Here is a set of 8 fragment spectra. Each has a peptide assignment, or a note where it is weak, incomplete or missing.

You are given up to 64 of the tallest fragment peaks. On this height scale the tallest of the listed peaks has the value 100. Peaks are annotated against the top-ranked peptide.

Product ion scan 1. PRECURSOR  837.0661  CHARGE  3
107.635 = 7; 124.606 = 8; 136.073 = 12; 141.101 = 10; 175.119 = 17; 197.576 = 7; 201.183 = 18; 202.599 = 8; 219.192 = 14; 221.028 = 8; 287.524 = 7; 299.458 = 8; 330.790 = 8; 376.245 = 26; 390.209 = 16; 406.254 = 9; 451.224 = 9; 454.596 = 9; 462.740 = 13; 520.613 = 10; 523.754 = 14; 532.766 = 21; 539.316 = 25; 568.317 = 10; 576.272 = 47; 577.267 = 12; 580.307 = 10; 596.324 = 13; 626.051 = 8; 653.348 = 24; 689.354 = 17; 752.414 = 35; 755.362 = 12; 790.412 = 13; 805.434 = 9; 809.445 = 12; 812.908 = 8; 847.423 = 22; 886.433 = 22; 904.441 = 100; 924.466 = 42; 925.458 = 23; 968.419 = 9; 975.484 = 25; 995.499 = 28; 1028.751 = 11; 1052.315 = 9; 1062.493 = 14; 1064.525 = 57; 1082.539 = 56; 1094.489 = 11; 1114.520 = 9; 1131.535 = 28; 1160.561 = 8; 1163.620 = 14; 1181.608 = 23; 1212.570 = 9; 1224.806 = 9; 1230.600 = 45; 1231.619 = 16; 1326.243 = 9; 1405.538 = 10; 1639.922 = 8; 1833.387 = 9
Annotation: {"175.12": "y1 +R", "390.21": "y3 +NT", "576.27": "y5 +GE", "689.35": "y6 +L", "790.41": "y7 +T", "847.42": "y8 +G", "904.44": "y9 +G", "975.48": "y10 +A", "376.25": "b1 +[+304.2054]-A", "539.32": "b2 +Y", "596.32": "b3 +G", "653.35": "b4 +G", "752.41": "b5 +V", "809.45": "b6 +G", "924.47": "b7 +D", "995.50": "b8 +A", "1082.54": "b9 +S", "1181.61": "b10 +V", "886.43": "y9-H2O", "1131.54": "y12-H3PO4", "1230.60": "y13-H3PO4", "1064.53": "b9-H2O", "1163.62": "b10-H2O", "136.07": "immonium Y"}
Peptide matches:
  [+304.2054]-AYGGVGDASVVSS[+79.9663]AGGTLGENTR | more likely than not, 75%
  [+304.2054]-AYGGVGDASVVS[+79.9663]SAGGTLGENTR | less likely, 25%

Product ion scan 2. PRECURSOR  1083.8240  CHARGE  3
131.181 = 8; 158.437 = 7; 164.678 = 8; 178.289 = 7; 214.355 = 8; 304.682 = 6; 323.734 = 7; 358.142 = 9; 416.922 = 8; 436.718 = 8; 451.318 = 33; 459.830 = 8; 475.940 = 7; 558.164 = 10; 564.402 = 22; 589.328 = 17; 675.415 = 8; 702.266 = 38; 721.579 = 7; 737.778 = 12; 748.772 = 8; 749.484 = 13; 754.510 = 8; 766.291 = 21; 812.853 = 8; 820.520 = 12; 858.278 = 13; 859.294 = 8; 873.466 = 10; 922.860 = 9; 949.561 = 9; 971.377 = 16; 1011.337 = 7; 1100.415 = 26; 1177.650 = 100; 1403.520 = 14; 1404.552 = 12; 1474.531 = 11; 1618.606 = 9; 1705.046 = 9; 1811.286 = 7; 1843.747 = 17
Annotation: {"451.32": "y1 +K[+304.2054]", "564.40": "y2 +I", "749.48": "y4 +GQ", "820.52": "y5 +A", "949.56": "y6 +E", "1177.65": "y8 +PM", "589.33": "y8^2+", "558.16": "b5-H3PO4", "971.38": "b8-H3PO4", "1100.42": "b9-H3PO4", "1403.52": "b12-H3PO4", "702.27": "b12-H3PO4^2+", "737.78": "b13-H3PO4^2+", "766.29": "b14-H3PO4^2+", "358.14": "int(PME)"}
Peptide matches:
  [+42.0106]-S[+79.9663]DSEDYHIESTDAGASATIPMEAGQIK[+304.2054] | highly likely, 85%
  [+42.0106]-SDS[+79.9663]EDYHIESTDAGASATIPMEAGQIK[+304.2054] | less likely, 15%
PTMs: acetylation on the N-terminus, phosphorylation on S1 and an iTRAQ 8-plex tag on K27; Formula: C126[13C]7H210N34[15N]O55PS

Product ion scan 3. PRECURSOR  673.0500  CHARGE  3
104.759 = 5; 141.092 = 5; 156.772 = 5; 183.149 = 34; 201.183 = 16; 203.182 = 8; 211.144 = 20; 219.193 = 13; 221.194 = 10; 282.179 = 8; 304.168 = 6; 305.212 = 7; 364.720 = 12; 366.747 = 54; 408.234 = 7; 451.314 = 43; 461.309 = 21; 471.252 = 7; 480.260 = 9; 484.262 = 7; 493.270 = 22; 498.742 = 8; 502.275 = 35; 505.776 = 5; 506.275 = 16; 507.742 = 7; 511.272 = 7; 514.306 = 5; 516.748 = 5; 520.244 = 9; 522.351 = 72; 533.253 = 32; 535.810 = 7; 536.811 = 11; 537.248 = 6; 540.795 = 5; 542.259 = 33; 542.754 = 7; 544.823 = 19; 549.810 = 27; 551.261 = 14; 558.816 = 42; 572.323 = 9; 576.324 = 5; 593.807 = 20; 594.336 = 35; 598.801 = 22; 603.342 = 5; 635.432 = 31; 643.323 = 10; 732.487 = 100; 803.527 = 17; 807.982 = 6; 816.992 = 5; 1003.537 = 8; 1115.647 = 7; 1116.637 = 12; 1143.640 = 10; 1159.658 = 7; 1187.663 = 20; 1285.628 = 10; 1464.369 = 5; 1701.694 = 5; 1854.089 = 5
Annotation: {"451.31": "y1 +K[+304.2054]", "522.35": "y2 +A", "635.43": "y3 +L", "732.49": "y4 +P", "366.75": "y4^2+", "803.53": "y5 +A", "461.31": "b1 +[+304.2054]-R", "507.74": "b6^2+", "551.26": "b7^2+ +S", "1285.63": "b9 +LA", "643.32": "b9^2+", "364.72": "b4-H3PO4^2+", "408.23": "b5-H3PO4^2+", "498.74": "b6-H2O^2+", "1003.54": "b7-H3PO4", "502.28": "b7-H3PO4^2+", "542.26": "b7-H2O^2+", "542.75": "b7-NH3^2+", "558.82": "b8-H3PO4^2+", "598.80": "b8-H2O^2+", "1187.66": "b9-H3PO4", "594.34": "b9-H3PO4^2+", "183.15": "int(PL-CO)", "211.14": "int(PL)", "282.18": "int(LAP)", "305.21": "whole tag"}
Peptide matches:
  [+304.2054]-RPTS[+79.9663]STSLAPLAK[+304.2054] | more likely than not, 75%
  [+304.2054]-RPT[+79.9663]SSTSLAPLAK[+304.2054] | less likely, 20%
  [+304.2054]-RPTSS[+79.9663]TSLAPLAK[+304.2054] | less likely, 5%

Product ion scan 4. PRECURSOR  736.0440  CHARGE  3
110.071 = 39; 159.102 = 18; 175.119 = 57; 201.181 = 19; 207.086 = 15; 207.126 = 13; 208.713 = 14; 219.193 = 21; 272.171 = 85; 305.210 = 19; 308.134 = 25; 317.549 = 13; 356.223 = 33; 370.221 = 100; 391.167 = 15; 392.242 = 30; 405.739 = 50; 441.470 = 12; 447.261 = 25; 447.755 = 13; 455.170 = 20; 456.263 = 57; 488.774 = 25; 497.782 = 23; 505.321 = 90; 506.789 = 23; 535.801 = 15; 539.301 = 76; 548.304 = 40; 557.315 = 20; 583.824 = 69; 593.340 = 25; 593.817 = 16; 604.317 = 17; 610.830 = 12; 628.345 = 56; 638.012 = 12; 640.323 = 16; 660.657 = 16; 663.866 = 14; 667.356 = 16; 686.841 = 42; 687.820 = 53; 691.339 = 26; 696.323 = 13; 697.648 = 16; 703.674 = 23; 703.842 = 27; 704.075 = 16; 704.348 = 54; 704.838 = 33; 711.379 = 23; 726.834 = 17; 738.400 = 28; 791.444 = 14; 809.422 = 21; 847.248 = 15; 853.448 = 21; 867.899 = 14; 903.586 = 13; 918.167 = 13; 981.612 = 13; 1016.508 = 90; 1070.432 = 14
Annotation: {"175.12": "y1 +R", "272.17": "y2 +P", "392.24": "b1 +[+304.2054]-S", "505.32": "b2 +L", "370.22": "b4^2+ +PH", "405.74": "b5^2+ +A", "456.26": "b6^2+ +T", "506.79": "b7^2+ +T", "557.32": "b8^2+ +T", "628.35": "b10^2+ +AA", "663.87": "b11^2+ +A", "1016.51": "b18^2+", "539.30": "y5-H3PO4", "711.38": "y7-H3PO4", "853.45": "y9-H3PO4", "447.26": "b6-H2O^2+", "497.78": "b7-H2O^2+", "548.30": "b8-H2O^2+", "583.82": "b9-H2O^2+", "110.07": "immonium H", "305.21": "whole tag"}
Peptide matches:
  [+304.2054]-SLPHATTTAAAAATPTS[+79.9663]PR | more likely than not, 75%
  [+304.2054]-SLPHATTTAAAAAT[+79.9663]PTSPR | less likely, 15%
  [+304.2054]-SLPHATTTAAAAATPT[+79.9663]SPR | less likely, 10%

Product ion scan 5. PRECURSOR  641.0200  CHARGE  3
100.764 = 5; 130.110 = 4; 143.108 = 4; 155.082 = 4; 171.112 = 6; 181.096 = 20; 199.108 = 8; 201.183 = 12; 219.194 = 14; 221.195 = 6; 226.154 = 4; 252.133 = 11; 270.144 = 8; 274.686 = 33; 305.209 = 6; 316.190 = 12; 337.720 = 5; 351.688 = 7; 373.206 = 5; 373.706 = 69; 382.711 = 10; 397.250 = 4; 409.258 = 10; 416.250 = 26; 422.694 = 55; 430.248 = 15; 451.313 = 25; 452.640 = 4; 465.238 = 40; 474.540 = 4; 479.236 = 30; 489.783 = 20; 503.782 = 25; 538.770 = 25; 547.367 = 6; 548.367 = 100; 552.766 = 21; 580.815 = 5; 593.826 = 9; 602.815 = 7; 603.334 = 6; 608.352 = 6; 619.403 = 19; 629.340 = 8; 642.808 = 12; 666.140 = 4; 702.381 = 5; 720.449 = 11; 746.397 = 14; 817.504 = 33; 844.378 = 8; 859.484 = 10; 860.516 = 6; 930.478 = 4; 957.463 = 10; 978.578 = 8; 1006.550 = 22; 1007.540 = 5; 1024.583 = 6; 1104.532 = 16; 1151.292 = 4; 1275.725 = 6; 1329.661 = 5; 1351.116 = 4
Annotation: {"451.31": "y1 +K[+304.2054]", "548.37": "y2 +P", "274.69": "y2^2+", "619.40": "y3 +A", "720.45": "y4 +T", "817.50": "y5 +P", "409.26": "y5^2+", "844.38": "b4", "422.69": "b4^2+", "957.46": "b5 +I", "479.24": "b5^2+", "1104.53": "b6 +F", "552.77": "b6^2+", "316.19": "b3-H3PO4^2+", "746.40": "b4-H3PO4", "373.71": "b4-H3PO4^2+", "859.48": "b5-H3PO4", "430.25": "b5-H3PO4^2+", "1006.55": "b6-H3PO4", "503.78": "b6-H3PO4^2+", "642.81": "b8-H2O^2+", "608.35": "precursor-H3PO4^3+", "171.11": "int(PT-CO)", "181.10": "int(PT-H2O)", "199.11": "int(PT)", "252.13": "int(PTA-H2O)", "270.14": "int(PTA)", "305.21": "whole tag"}
Peptide matches:
  [+304.2054]-RTS[+79.9663]DIFPTAPK[+304.2054] | more likely than not, 75%
  [+304.2054]-RT[+79.9663]SDIFPTAPK[+304.2054] | less likely, 25%

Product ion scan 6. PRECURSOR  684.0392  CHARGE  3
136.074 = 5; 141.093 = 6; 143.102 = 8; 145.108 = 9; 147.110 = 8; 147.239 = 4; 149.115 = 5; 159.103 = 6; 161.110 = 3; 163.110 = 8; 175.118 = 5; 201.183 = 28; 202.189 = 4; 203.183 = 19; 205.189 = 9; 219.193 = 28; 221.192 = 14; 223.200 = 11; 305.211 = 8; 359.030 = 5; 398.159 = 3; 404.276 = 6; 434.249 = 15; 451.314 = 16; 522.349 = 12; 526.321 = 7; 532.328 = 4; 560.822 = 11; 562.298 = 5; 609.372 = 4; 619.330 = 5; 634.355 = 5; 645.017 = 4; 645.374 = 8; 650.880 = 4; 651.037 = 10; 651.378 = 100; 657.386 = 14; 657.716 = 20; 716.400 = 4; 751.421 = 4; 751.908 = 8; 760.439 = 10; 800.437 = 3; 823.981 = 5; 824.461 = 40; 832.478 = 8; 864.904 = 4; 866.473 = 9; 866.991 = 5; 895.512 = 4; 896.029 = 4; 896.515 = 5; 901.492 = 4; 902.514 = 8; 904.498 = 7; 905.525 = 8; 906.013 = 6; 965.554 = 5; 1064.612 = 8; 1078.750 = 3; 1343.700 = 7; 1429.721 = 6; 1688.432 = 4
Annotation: {"451.31": "y1 +K[+304.2054]", "522.35": "y2 +A", "832.48": "y4 +FY", "716.40": "y6^2+ +K[+304.2054]S[+79.9663]", "434.25": "b1 +[+304.2054]-E", "562.30": "b2 +Q", "619.33": "b3 +G", "526.32": "b4^2+ +K[+304.2054]", "901.49": "y5-H3PO4", "560.82": "b5-H3PO4^2+", "634.36": "b6-H3PO4^2+", "751.42": "b8-H3PO4^2+", "651.38": "precursor-H3PO4^3+", "136.07": "immonium Y", "305.21": "whole tag"}
Peptide matches:
  [+304.2054]-EQGK[+304.2054]S[+79.9663]FYAK[+304.2054] | almost certain, 99%
PTMs: an iTRAQ 8-plex tag on the N-terminus, an iTRAQ 8-plex tag on K4, phosphorylation on S5 and an iTRAQ 8-plex tag on K9; Formula: C69[13C]21H145N21[15N]3O27P

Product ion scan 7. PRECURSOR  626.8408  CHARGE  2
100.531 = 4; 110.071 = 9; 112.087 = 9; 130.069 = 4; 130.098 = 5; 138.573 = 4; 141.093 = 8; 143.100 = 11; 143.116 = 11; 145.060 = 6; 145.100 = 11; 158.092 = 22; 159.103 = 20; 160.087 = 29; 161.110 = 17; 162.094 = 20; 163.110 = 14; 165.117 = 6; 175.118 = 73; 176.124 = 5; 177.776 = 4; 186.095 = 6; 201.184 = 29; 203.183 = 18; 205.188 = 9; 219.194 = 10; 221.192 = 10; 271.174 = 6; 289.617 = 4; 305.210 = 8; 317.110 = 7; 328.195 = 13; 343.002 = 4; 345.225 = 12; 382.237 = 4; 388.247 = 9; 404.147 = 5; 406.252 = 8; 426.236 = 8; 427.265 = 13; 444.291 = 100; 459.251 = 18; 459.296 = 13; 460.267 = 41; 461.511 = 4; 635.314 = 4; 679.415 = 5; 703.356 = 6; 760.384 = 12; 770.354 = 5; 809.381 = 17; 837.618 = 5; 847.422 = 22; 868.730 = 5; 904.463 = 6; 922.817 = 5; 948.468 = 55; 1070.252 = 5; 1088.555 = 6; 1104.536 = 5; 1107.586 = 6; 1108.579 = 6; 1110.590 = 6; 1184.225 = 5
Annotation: {"175.12": "y1 +R", "345.23": "y3 +GI", "444.29": "y4 +V", "703.36": "y7 +GSD", "760.38": "y8 +G", "847.42": "y9 +S", "406.25": "b1 +[+304.2054]-T", "809.38": "b6", "158.09": "y1-NH3", "271.17": "y2-NH3", "328.20": "y3-NH3", "427.27": "y4-NH3", "317.11": "int(GGSD)", "112.09": "immonium R-NH3", "305.21": "whole tag"}
Peptide matches:
  [+304.2054]-TSGGSDVGIR | almost certain, 99%
PTMs: an iTRAQ 8-plex tag on the N-terminus; Formula: C44[13C]7H89N16[15N]O19

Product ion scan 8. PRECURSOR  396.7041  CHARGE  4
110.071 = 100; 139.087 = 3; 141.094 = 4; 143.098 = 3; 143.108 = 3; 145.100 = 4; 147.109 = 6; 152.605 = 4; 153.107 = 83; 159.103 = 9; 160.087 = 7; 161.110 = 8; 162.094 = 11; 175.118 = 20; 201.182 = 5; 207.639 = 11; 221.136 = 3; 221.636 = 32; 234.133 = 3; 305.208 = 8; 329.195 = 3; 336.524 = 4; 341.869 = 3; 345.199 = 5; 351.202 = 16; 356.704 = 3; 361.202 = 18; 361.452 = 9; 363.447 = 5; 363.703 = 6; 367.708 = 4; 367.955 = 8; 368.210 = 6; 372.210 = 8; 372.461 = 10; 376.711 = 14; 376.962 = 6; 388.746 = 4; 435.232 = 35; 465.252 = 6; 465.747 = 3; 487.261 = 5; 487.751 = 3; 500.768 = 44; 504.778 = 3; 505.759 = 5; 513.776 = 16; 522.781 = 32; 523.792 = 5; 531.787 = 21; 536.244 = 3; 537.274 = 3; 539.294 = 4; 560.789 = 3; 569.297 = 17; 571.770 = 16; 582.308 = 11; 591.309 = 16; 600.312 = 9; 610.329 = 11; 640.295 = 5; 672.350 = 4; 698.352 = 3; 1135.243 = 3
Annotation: {"175.12": "y1 +R", "435.23": "y3 +PY", "536.24": "y8^2+", "571.77": "y9^2+ +A", "221.64": "b1^2+ +[+304.2054]-H", "487.26": "y8-H3PO4^2+", "522.78": "y9-H3PO4^2+", "372.21": "precursor-H3PO4^4+", "110.07": "immonium H", "305.21": "whole tag", "372.46": "precursor-H3PO4^4+ iso1"}
Peptide matches:
  [+304.2054]-HATRPTT[+79.9663]PYR | more likely than not, 80%
  [+304.2054]-HAT[+79.9663]RPTTPYR | less likely, 5%

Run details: The sample material stems from Phaeodactylum tricornutum. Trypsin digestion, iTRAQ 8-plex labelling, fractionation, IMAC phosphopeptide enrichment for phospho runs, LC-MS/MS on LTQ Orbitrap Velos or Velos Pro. Digestion enzyme: trypsin. Source instrument: LTQ Orbitrap Velos.